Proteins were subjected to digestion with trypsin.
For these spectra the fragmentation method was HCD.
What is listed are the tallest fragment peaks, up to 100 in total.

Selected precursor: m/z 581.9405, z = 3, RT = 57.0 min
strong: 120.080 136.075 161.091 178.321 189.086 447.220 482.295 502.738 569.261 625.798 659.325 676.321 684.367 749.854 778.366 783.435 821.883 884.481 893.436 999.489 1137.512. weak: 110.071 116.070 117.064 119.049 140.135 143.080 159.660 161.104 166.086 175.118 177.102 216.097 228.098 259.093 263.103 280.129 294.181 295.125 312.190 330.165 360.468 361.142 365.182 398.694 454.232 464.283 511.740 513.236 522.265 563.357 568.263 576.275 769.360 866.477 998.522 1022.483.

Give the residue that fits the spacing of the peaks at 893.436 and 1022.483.
The residue mass of glutamate (E) is 129.043, which matches the gap of 129.047.

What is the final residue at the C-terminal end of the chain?
Arginine [R].

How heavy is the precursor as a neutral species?
By the relation M = (m/z − 1.00728) × 3, M is 1742.800 Da.

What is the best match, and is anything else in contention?
#1 TSGFTLDEPHHFAER (0.99)

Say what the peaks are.
110.07 (imm. H), 120.08 (imm. F), 161.09 (a2), 175.12 (y1), 189.09 (b2), 228.10 (b3-H2O), 330.17 (y5++), 398.69 (y6++), 447.22 (y7++), 502.74 (y8-H2O++), 511.74 (y8++), 522.27 (y4), 569.26 (y9++), 625.80 (y10++), 659.33 (y5), 676.32 (y11++), 749.85 (y12++), 769.36 (y13-H2O++), 778.37 (y13++), 821.88 (y14++), 893.44 (y7), 1022.48 (y8), 1137.51 (y9)

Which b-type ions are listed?
b2.

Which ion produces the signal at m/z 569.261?
You are looking at y9++ at m/z 569.261, which corresponds to the last 9 residues (DEPHHFAER), charge 2+.

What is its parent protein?
Hsp90 protein-domain containing protein (AAT19DRAFT_11492, A0A2S9ZWY4, Rhodotorula toruloides), residues 740 to 754 (other genes whose proteins hold it: 4).